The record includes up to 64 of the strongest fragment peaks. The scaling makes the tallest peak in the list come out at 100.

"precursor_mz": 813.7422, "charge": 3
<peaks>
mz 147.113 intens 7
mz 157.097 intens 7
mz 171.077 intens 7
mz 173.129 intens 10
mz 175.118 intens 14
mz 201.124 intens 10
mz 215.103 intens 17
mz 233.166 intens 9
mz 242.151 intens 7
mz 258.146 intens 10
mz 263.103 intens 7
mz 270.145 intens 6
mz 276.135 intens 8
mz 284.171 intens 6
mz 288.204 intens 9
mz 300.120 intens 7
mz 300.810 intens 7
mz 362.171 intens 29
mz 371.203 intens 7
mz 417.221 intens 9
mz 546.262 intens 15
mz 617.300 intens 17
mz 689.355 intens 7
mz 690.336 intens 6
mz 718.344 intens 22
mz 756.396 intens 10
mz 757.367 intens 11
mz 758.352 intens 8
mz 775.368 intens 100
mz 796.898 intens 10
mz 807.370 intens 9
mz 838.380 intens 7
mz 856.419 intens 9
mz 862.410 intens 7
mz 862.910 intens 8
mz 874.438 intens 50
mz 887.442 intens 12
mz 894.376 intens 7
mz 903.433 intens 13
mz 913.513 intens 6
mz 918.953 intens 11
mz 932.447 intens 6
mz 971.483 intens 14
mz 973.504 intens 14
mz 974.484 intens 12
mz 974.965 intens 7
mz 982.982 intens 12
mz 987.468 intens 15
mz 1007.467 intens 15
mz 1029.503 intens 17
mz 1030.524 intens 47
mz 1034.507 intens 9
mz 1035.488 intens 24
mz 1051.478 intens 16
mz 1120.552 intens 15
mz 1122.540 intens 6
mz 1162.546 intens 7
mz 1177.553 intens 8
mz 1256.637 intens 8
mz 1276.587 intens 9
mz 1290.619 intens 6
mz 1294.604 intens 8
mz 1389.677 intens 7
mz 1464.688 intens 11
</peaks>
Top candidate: VDFLQLMLNAHNNSKDEVSHK [99%]
Molecular formula: C105H167N31O34S
Monoisotopic mass: 2438.2012 Da
Precursor error: +1.4 ppm
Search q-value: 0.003
Source protein: Cytochrome P450 3A2 (Cyp3a2, P05183)
Location: 269-289
Taxon: Rattus norvegicus
Precursor neutral mass: 2438.205 Da
Identified fragments:
ion	m/z
y1	147.113
y2	284.171
y3	371.203
y11	1294.604
y14++	796.898
y15++	862.410
y16++	918.953
y17++	982.982
b2	215.103
b3	362.171
y18-H2O++	1030.524
b12-NH3++	690.336
y15++ isotope	862.910
Probably co-isolated: STEPC[Carbamidomethyl]AHLLISSIGVVGTAEQNR/3 at m/z 813.75, with y1 175.118, y3 417.221, y4 546.262, y5 617.300, y6 718.344, y7 775.368, y8 874.438, y9 973.504

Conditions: The sample was prepared from Rattus norvegicus. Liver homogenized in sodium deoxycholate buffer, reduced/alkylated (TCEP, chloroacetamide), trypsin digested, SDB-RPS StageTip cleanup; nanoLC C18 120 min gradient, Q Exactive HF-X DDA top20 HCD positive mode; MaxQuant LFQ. Sample details: strain: Sprague-Dawley; material: liver; treatment: none (standard diet alone); dose: 0 mg/kg body weight; medium: standard diet; time: 12 weeks. Enzyme: trypsin. The spectra were recorded with HCD fragmentation.